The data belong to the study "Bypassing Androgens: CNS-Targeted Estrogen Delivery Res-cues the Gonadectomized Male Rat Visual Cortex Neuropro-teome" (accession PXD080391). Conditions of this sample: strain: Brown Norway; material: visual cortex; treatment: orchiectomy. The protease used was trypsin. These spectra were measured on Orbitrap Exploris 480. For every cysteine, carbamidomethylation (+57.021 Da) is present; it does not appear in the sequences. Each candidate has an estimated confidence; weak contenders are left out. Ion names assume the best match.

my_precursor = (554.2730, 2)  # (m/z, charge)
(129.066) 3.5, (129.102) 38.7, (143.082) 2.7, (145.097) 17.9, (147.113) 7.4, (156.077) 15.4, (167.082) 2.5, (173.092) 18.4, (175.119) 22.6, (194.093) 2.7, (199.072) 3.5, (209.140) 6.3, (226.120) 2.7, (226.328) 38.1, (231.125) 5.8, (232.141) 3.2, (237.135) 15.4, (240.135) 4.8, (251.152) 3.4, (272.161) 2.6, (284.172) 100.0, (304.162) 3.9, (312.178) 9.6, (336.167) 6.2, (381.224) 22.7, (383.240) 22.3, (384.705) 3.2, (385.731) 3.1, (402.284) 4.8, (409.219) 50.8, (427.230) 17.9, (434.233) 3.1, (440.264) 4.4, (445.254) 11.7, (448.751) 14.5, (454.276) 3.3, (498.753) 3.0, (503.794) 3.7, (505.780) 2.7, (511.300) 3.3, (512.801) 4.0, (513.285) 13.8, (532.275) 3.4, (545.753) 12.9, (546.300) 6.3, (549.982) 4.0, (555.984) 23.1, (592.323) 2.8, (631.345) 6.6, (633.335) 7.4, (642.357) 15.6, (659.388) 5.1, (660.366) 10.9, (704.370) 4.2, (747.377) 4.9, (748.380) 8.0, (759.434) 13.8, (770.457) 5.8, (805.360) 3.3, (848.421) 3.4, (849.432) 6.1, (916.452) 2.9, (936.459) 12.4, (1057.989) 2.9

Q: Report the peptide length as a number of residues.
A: A total of 11 residues.

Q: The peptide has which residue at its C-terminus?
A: Arginine (R).

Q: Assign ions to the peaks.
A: 175.119 y1 +R, 445.254 y4 +AQA, 546.300 y5 +T, 633.335 y6 +S, 747.377 y7 +N, 848.421 y8 +T, 173.092 b2 +TA, 145.097 a2, 545.753 precursor-NH3(2+)

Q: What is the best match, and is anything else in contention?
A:
#1 TASTNSTAQAR - confident, 99%

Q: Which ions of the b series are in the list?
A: b2.

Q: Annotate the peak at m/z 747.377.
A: The peak at m/z 747.377 comes from y7, that is, the last 7 residues (NSTAQAR), charge 1+.

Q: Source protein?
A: Guanine nucleotide-binding protein subunit gamma (Gng12, A0A8I6GAY3), residues 129 to 139.